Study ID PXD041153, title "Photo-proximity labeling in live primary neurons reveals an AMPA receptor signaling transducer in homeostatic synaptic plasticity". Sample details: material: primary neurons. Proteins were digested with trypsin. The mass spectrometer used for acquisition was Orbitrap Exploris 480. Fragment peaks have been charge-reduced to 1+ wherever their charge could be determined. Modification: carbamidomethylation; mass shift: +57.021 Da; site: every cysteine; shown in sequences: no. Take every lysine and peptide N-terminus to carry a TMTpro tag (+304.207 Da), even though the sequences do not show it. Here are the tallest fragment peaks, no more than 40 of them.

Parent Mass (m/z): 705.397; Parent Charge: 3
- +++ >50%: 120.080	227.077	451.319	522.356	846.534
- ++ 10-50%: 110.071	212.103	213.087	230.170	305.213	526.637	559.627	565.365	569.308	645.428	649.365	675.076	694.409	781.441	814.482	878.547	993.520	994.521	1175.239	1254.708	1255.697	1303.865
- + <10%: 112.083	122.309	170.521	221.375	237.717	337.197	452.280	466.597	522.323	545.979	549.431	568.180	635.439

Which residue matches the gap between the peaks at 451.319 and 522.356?
Observed difference: 71.037. Matching residue: alanine (A). Residue mass: 71.037.

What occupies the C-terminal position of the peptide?
Lysine (K)

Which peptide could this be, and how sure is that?
FLESPDFQPNIAK (confidence 0.99)

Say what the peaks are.
120.080: imm F | 212.103: int(PN) | 213.087: int(PD) | 305.213: cleaved tag | 451.319: y1 | 452.280: b1 | 522.356: y2 | 565.365: b2 | 635.439: y3 | 694.409: b3 | 781.441: b4 | 846.534: y5 | 993.520: b6

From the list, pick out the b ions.
b1, b2, b3, b4 and b6.

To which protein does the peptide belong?
Serine/threonine-protein phosphatase 2A 56 kDa regulatory subunit (Ppp2r5d, A0A8I6A6K6), residues 289 to 301; it is shared, with other genes numbering 2.

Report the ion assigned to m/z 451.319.
That's y1 at m/z 451.319, in other words the last residue (K), charge 1+.

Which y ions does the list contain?
y1, y2, y3 and y5.